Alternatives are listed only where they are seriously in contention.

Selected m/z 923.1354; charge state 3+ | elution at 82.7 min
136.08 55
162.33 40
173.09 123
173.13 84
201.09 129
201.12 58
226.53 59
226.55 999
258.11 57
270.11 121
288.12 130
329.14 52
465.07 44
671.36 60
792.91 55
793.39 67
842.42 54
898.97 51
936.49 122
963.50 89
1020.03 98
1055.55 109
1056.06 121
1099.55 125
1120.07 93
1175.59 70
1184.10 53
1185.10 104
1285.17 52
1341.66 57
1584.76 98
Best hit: AESIQEAIEIVNENKYGNGTAIFTR - firm, 99%
PTMs: none | Molecular formula: C120H191N33O42 | Intensity explained: 53% | Bond coverage: 12 of 24 | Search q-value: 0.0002 | From protein: methylmalonate-semialdehyde dehydrogenase (CoA acylating) (FOMPIDRAFT_1141209, S8EI46) | Order not shown by the fragments: A1-E2, I10-V11, N12-E13, N14-K15, G17-R25
Matched peaks: 136.08 imm(Y) | 173.09 a2+ | 173.13 int. SI-CO | 201.09 b2+ | 201.12 int. SI | 258.11 int. QE | 270.11 b3-H2O+ | 288.12 b3+ | 329.14 int. QEA | 671.36 y12++ | 842.42 b8+ | 898.97 y16++ | 936.49 y9+ | 963.50 y17++ | 1020.03 y18++ | 1055.55 y19++ | 1099.55 y10+ | 1120.07 y20++ | 1175.59 y21-NH3++ | 1184.10 y21++ | 1584.76 y14+

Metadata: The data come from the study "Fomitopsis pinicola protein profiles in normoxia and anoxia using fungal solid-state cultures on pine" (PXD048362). Sample origin: Fomitopsis pinicola. Digestion enzyme: trypsin. Acquisition instrument: Orbitrap Exploris 480.